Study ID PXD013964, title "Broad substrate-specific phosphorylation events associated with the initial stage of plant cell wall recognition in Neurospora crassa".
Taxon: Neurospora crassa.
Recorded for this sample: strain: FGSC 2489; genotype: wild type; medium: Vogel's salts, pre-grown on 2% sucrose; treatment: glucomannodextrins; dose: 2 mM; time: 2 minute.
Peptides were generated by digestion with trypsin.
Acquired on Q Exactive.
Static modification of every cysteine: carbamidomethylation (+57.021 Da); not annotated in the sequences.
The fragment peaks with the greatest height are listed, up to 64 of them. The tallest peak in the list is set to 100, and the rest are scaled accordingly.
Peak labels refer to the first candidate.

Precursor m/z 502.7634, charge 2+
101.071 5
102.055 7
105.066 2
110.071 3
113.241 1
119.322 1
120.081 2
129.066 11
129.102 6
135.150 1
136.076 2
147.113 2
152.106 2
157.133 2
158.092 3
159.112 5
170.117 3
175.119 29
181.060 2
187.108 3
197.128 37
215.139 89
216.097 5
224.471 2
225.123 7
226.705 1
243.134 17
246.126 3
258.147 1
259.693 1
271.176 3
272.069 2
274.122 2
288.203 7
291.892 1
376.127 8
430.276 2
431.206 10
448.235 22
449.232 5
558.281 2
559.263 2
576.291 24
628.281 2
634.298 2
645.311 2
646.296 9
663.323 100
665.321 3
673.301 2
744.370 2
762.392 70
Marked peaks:
mz,ion
663.32,y5
215.14,a2
762.39,y6
175.12,y1
576.29,y4
448.24,y3
243.13,b2
431.21,y3-NH3
646.30,y5-NH3
376.13,internal SQC
102.06,a1
225.12,b2-H2O
288.20,y2
159.11,internal VS-CO
101.07,immonium Q
216.10,internal SQ
246.13,internal CI-CO
271.18,y2-NH3
187.11,internal VS
158.09,y1-NH3
559.26,y4-NH3
558.28,y4-H2O
645.31,y5-H2O
274.12,internal CI
Proposed peptides:
1) EIVSQCIR | 0.99
Elemental formula: C41H73N13O14S; Theoretical neutral mass: 1003.5121 Da; Precursor error: +0.2 ppm; Explained intensity: 81%; From protein: Fatty acid synthase subunit alpha (cel-1, V5IMT9); Location: 425-432; Protein's organism: Neurospora crassa